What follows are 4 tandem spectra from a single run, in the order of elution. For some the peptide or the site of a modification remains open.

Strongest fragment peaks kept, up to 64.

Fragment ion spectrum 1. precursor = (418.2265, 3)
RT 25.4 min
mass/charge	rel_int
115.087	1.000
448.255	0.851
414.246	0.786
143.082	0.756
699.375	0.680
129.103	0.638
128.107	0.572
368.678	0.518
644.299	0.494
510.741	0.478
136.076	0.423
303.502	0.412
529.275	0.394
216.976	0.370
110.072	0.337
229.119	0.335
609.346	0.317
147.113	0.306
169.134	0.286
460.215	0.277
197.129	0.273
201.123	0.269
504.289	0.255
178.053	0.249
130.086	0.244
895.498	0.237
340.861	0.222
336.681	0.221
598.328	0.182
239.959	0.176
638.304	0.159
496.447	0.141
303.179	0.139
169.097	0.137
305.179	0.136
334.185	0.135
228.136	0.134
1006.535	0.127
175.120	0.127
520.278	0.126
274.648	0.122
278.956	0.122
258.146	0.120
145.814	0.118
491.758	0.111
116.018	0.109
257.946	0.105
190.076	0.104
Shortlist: unidentified

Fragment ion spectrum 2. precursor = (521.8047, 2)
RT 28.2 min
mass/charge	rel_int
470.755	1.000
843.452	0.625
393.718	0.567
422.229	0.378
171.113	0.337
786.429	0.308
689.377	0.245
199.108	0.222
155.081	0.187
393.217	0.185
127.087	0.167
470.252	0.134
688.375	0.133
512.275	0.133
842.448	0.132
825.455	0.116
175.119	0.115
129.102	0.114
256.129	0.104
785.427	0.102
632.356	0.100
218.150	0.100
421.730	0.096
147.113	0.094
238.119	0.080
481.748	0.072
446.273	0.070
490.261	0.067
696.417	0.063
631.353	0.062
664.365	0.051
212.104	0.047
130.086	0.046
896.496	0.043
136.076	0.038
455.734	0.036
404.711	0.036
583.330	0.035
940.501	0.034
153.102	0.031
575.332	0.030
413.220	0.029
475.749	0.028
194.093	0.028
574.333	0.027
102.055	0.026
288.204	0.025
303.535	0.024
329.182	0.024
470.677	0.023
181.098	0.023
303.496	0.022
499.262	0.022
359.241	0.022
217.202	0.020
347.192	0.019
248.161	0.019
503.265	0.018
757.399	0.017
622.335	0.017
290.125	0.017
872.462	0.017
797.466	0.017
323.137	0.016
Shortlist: {"RANQLLEAK": 0.75, "another sequence or form": 0.25}
Explained peaks:
imm E	102.06
y(1)-H2O	129.10
y(1)-NH3	130.09
y(1)	147.11
y(2)	218.15
y(3)-H2O	329.18
y(3)	347.19
b(4)	470.25
b(5)	583.33
b(6)	696.42
a(7)	797.47
b(7)	825.46
b(8)	896.50

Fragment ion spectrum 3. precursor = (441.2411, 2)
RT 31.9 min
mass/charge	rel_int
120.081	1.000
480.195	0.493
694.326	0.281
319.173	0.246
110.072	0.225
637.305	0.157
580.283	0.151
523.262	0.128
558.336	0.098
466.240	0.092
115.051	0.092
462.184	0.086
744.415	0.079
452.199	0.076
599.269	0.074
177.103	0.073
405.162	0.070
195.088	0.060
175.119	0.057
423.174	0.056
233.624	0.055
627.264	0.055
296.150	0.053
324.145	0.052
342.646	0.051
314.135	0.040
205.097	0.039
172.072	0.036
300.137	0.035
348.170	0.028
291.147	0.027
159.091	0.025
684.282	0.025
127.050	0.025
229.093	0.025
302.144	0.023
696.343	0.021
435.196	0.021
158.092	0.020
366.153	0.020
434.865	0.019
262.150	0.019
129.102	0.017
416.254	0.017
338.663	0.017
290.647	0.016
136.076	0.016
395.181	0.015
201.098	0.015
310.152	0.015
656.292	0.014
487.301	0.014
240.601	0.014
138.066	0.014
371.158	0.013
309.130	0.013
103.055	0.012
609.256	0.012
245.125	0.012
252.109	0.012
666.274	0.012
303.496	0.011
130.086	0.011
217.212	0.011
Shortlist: {"HWAAAGIR": 0.80, "another sequence or form": 0.20}
Explained peaks:
imm H	110.07
y(1)-NH3	158.09
imm W	159.09
y(1)	175.12
a(2)	296.15
b(2)	324.15
b(3)	395.18
y(4)	416.25
y(5)	487.30
y(6)	558.34
y(7)	744.42
Likely interfering peptide: HGGGGGGFGGGGFGSR/3 at m/z 440.87, with b(2) 195.09, b(3) 252.11, y(2) 262.15, b(4) 309.13, y(3) 319.17, b(5) 366.15, b(6) 423.17, y(4) 466.24, b(7) 480.20, y(5) 523.26, y(6) 580.28, b(8) 627.26, y(7) 637.31, b(9) 684.28, y(8) 694.33

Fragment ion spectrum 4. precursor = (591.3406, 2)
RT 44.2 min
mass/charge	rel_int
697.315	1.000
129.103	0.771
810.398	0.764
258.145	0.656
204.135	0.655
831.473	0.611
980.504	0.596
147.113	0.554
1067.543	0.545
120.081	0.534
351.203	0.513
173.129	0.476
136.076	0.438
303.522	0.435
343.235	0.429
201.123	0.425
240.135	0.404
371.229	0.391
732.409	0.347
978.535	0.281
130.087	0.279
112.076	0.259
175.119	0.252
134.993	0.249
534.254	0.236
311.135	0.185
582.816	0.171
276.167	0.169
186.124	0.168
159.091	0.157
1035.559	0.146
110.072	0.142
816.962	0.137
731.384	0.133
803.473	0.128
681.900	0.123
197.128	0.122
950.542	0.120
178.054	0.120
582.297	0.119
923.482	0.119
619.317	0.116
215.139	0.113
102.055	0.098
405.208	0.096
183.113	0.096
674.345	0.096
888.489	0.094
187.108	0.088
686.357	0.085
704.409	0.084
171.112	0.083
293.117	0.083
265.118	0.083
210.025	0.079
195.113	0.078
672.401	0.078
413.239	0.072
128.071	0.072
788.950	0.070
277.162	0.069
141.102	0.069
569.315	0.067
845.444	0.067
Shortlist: no confident match

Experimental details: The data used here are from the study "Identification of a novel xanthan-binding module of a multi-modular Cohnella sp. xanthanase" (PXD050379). Derived from Cohnella sp. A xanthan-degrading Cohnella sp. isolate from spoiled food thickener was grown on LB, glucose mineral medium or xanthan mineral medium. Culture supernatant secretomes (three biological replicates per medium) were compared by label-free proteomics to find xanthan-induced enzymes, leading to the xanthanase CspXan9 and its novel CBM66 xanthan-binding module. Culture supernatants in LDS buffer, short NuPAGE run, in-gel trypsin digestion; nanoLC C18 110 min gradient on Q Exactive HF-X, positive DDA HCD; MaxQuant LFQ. Enzyme: trypsin. Which fragmentation method? HCD.